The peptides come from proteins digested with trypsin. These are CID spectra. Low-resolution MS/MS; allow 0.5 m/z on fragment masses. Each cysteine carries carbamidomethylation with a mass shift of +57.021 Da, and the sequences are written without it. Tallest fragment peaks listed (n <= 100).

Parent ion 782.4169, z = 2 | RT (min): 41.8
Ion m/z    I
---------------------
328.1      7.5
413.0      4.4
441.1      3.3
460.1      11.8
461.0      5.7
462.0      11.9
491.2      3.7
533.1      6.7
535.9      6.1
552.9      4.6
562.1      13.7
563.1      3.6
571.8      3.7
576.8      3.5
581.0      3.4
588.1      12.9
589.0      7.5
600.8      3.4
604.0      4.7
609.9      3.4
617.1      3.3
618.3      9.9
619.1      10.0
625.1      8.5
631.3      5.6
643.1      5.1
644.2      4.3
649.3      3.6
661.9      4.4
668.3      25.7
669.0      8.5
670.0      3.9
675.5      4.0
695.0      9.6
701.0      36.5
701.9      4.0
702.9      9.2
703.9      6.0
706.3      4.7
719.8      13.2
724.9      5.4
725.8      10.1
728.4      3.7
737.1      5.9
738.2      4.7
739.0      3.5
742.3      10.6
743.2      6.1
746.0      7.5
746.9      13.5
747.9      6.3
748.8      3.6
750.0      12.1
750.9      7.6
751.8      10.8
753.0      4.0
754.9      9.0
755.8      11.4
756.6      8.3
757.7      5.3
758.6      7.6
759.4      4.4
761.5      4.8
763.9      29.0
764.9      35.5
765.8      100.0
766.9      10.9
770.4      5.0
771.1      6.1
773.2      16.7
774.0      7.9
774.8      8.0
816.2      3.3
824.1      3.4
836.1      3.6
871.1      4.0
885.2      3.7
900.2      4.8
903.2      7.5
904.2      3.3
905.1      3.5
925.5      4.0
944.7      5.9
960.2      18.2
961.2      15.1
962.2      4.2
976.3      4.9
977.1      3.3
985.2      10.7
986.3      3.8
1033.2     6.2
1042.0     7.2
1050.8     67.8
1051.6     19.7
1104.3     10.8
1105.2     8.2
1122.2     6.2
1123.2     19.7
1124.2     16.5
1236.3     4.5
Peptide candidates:
#1 LDVIYGSLDKPSEK	high, 99%
PTMs: none
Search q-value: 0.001
Observed mass: 1562.819 Da
Order taken from the database: P11-K14
Identified fragments: b3 = 328.1; a4 = 413.0; b4 = 441.1; y4 = 460.1; y10²⁺ = 562.1; y5 = 588.1; b5 = 604.0; b6-H2O = 643.1; y12²⁺ = 668.3; y6 = 702.9; y13²⁺ = 725.8; precursor-H2O²⁺ = 773.2; y7 = 816.2; y8-H2O = 885.2; y8 = 903.2; y8 iso1 = 904.2; y9 = 960.2; b9 = 976.3; b9 iso1 = 977.1; b10 = 1104.3; b10 iso1 = 1105.2; y10 = 1123.2; y10 iso1 = 1124.2